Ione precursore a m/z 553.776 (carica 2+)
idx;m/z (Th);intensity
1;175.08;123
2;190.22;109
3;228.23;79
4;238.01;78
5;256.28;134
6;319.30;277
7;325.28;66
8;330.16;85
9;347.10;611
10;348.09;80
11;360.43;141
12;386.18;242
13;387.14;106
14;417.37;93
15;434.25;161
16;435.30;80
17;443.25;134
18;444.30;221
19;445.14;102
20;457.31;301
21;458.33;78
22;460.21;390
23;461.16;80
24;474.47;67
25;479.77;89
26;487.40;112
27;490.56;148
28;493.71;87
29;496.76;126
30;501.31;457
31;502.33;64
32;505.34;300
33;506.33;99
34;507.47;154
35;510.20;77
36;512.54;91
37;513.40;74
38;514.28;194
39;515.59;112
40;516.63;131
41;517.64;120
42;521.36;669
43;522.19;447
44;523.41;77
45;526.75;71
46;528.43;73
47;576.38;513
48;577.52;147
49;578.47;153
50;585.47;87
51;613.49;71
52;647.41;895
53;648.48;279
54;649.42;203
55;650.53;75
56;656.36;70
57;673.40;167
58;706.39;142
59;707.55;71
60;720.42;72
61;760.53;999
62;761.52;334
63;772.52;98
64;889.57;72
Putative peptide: (cam)-C(cam)ELAAAMKR (70%); or C(cam)E(cam)LAAAMKR (15%)
Peak assignments, assuming the first:
760.53 → y7
647.41 → y6
347.10 → b2
576.38 → y5
460.21 → b3
761.52 → y7 isotope
505.34 → y4
648.48 → y6 isotope
673.40 → b6
434.25 → y3
577.52 → y5 isotope
175.08 → y1
506.33 → y4 isotope
461.16 → b3 isotope
889.57 → y8
656.36 → b6-17

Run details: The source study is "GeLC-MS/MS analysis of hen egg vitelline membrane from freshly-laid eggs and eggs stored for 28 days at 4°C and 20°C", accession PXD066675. The sample is from Gallus gallus. The study asks how the proteome of the hen egg vitelline membrane changes during 28 days of egg storage at 4 °C and at 20 °C. Membranes from freshly laid eggs and from stored eggs were pooled (six pools of four eggs per condition) and analysed by label-free GeLC-MS/MS in technical triplicate. Recorded for this sample: strain: Lohmann Tradition laying hens; material: egg vitelline membrane; time: 28 days storage; treatment: storage at 20 °C. Peptides were produced with trypsin as the protease. Analysis was carried out on LTQ Orbitrap Velos. MS2 resolution: low (0.5 m/z tolerance).